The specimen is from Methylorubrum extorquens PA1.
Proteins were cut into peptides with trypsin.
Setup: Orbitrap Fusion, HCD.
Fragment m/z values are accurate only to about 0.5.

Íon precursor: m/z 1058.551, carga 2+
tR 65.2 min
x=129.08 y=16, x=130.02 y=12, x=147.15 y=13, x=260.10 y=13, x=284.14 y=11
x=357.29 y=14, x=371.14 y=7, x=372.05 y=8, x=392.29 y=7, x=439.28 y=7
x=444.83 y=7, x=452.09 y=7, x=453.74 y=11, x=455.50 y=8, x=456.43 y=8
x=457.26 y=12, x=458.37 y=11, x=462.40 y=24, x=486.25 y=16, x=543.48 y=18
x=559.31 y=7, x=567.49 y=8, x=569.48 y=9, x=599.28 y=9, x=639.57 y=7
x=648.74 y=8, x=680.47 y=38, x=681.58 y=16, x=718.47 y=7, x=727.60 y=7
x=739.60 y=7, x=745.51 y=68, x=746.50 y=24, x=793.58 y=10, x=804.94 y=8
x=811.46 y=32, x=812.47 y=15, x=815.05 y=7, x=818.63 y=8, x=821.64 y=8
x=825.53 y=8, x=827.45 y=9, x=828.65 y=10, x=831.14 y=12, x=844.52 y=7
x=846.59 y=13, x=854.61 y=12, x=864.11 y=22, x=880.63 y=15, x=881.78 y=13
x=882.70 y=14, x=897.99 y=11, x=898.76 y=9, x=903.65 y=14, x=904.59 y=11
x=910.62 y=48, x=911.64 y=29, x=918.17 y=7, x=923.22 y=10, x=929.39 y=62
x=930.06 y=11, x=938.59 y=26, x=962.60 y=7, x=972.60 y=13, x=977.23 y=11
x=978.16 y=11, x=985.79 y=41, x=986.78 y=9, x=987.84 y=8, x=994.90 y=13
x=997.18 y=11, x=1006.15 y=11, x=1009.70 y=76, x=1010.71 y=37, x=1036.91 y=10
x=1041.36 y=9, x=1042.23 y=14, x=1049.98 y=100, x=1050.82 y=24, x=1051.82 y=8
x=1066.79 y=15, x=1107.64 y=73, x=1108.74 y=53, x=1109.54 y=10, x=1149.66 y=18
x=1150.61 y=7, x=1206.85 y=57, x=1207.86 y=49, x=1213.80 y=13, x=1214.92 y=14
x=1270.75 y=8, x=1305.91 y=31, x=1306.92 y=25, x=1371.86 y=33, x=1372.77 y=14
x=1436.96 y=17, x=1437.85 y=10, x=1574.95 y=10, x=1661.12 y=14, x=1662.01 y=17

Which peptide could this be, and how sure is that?
LKDVSHMVVGFGTPGEAMLK
Probability: 99%

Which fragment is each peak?
m/z 147.15: y1
m/z 357.29: b3
m/z 439.28: b4-17
m/z 456.43: b4
m/z 462.40: y4
m/z 543.48: b5
m/z 680.47: b6
m/z 681.58: b6 M+1
m/z 727.60: y7-18
m/z 745.51: y7
m/z 746.50: y7 M+1
m/z 793.58: b7-18
m/z 811.46: b7
m/z 812.47: b7 M+1
m/z 831.14: y16(2+)
m/z 846.59: y8
m/z 880.63: y17(2+)
m/z 882.70: a8
m/z 903.65: y9
m/z 910.62: b8
m/z 911.64: b8 M+1
m/z 929.39: b18(2+) or y18-18(2+)
m/z 985.79: b19(2+)
m/z 1009.70: b9
m/z 1010.71: b9 M+1
m/z 1049.98: precursor-18(2+)
m/z 1066.79: b10
m/z 1107.64: y11
m/z 1108.74: y11 M+1
m/z 1206.85: y12
m/z 1207.86: y12 M+1
m/z 1213.80: b11
m/z 1270.75: b12
m/z 1305.91: y13
m/z 1306.92: y13 M+1
m/z 1371.86: b13
m/z 1372.77: b13 M+1
m/z 1436.96: y14
m/z 1437.85: y14 M+1

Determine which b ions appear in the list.
b3, b4, b5, b6, b7, b8, b9, b10, b11, b12, b13 and b19.

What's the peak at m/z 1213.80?
The m/z 1213.80 peak is b11, meaning the first 11 residues (LKDVSHMVVGF), charge 1+.

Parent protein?
Methanol oxidation system protein MoxJ (moxJ, A0AAX3WCM5), residues 153 to 172; number of other genes with the same peptide: 2.